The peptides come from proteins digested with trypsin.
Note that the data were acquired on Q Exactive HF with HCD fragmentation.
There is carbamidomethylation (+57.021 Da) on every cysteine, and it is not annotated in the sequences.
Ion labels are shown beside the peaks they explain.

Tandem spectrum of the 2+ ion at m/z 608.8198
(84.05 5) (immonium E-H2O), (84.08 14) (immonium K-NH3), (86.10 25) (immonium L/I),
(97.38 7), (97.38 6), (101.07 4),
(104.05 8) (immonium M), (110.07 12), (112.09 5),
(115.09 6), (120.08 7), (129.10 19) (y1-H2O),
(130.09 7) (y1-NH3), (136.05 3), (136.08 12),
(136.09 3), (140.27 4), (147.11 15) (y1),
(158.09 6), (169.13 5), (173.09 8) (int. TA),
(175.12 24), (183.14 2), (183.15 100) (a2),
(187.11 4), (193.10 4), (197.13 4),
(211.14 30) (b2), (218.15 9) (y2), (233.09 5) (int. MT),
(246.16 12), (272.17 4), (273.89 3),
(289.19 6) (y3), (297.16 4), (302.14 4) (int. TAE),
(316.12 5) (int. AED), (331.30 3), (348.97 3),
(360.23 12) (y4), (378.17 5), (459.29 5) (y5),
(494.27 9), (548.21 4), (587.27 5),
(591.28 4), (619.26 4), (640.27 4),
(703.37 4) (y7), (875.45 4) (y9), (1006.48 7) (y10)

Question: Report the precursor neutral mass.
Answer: 1215.625 Da; that is (m/z − 1.00728) times 2.

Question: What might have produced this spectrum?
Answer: PIMTAEDVAAAK [confident]

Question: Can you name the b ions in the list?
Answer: b2.

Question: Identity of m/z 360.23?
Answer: m/z 360.23, ion y4, the last 4 residues (AAAK), charge 1+.